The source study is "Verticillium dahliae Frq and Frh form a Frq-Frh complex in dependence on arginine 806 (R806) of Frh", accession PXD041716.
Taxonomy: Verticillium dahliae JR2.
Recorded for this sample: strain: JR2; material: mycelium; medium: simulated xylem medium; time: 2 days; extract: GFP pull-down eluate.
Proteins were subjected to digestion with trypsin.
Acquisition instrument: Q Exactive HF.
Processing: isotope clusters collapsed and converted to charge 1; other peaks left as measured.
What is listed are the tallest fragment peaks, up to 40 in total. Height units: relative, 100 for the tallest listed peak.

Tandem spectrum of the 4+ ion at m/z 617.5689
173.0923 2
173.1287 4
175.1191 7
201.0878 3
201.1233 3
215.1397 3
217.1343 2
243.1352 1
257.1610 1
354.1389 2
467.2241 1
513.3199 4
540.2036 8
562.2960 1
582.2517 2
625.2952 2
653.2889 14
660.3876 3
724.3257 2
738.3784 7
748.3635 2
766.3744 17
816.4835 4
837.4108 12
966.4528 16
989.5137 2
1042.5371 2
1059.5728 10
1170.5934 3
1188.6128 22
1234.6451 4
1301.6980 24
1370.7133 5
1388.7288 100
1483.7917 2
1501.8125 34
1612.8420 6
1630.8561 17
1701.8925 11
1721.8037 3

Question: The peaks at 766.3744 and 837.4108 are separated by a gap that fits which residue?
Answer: The gap amounts to 71.0364; the matching residue is alanine (A) at residue mass 71.0371.

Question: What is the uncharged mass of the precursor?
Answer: 2466.246 Da = 4 × (m/z − 1.00728).

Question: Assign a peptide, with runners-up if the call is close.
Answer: ADTHDLLAEISLENERFPAAVR (confidence 99%)

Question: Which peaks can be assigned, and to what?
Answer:
ion	m/z
internal-AE-CO	173.0923
internal-IS-CO	173.1287
y1	175.1191
internal-AE	201.0878
internal-IS	201.1233
internal-EI-CO	215.1397
internal-EI	243.1352
y5++	257.1610
internal-DTH	354.1389
internal-THDL	467.2241
y5	513.3199
b5	540.2036
a6	625.2952
b6	653.2889
y6	660.3876
a7	738.3784
b7-H2O	748.3635
b7	766.3744
y7	816.4835
b8	837.4108
b9	966.4528
y9-NH3	1042.5371
y9	1059.5728
y10-H2O	1170.5934
y10	1188.6128
y11	1301.6980
y12-H2O	1370.7133
y12	1388.7288
y13-H2O	1483.7917
y13	1501.8125
y14-H2O	1612.8420
y14	1630.8561
y15	1701.8925

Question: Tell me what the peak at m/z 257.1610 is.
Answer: Assignment for m/z 257.1610: y5++, i.e. the last 5 residues (PAAVR), charge 2+.